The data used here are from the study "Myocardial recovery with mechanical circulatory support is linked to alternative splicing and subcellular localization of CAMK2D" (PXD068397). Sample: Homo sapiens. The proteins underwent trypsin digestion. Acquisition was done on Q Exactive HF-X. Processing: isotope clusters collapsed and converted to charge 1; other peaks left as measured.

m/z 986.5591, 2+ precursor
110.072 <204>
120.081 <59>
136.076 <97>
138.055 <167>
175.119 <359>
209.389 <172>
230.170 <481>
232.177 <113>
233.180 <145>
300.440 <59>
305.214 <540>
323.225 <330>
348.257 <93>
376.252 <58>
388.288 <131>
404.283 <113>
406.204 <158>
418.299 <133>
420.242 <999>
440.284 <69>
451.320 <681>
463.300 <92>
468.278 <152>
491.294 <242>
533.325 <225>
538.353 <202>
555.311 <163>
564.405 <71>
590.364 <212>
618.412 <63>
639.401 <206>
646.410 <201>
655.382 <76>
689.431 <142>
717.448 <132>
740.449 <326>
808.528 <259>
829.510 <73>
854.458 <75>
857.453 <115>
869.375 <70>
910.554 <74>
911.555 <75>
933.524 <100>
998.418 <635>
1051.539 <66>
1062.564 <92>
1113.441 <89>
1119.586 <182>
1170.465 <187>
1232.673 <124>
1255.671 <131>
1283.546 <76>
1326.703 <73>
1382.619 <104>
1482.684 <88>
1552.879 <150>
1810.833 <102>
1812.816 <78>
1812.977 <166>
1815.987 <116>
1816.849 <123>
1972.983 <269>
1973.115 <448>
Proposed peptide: (tmtpro)-N(deam)LLASEEGITTSK(tmtpro) [99%]
Mods: a TMTpro tag on the N-terminus, deamidation on N1 and a TMTpro tag on K13 | Precursor error: +0.8 ppm | From protein: Myomesin-1 (MYOM1, P52179) | Position in protein: 170-182 | Taxon: Homo sapiens | Precursor neutral mass: 1971.104 Da
Peak assignments:
451.320  y1
538.353  y2
639.401  y3
740.449  y4
910.554  y6
1255.671  y9
1326.703  y10
1552.879  y12
420.242  b1
533.325  b2
646.410  b3
717.448  b4
933.524  b6
1062.564  b7
1119.586  b8
1232.673  b9
618.412  a3
305.214  whole tag
911.555  y6 isotope